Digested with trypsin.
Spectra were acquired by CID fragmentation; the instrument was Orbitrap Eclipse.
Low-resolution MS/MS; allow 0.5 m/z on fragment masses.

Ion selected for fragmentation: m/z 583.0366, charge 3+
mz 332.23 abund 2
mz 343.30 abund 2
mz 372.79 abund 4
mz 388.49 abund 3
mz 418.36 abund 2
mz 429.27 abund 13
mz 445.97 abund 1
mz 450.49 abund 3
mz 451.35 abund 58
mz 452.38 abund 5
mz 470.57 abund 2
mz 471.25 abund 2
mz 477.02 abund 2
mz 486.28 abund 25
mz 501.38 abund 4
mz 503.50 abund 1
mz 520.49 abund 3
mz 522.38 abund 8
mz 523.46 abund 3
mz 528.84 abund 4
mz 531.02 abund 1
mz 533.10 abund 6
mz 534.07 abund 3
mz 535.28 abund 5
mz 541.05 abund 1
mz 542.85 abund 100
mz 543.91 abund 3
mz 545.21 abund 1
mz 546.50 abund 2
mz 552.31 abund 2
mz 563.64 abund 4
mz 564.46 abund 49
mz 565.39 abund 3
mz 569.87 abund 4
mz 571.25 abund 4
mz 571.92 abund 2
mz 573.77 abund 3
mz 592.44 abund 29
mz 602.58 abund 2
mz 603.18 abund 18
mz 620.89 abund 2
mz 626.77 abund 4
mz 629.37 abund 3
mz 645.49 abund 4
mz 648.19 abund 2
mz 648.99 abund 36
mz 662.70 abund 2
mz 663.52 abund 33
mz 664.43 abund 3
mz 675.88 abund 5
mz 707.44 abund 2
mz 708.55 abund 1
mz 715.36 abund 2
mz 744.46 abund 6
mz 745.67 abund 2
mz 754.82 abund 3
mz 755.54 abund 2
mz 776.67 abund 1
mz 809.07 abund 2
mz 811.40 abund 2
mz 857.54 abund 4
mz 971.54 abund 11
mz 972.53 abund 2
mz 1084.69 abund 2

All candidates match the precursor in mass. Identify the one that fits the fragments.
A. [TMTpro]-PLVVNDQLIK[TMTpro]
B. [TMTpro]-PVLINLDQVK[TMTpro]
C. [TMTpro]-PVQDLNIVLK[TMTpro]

Candidate C.

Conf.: near certain
Interpreted peaks:
mz,ion
429.27,b5(2+)
451.35,y1
452.38,y1+i
486.28,b6(2+)
501.38,b2
542.85,b7(2+)
546.50,y2-18
564.46,y2
565.39,y2+i
592.44,b8(2+)
629.37,b3
645.49,y3-18
648.99,b9(2+)
663.52,y3
744.46,b4
857.54,b5
971.54,b6
972.53,b6+i
1084.69,b7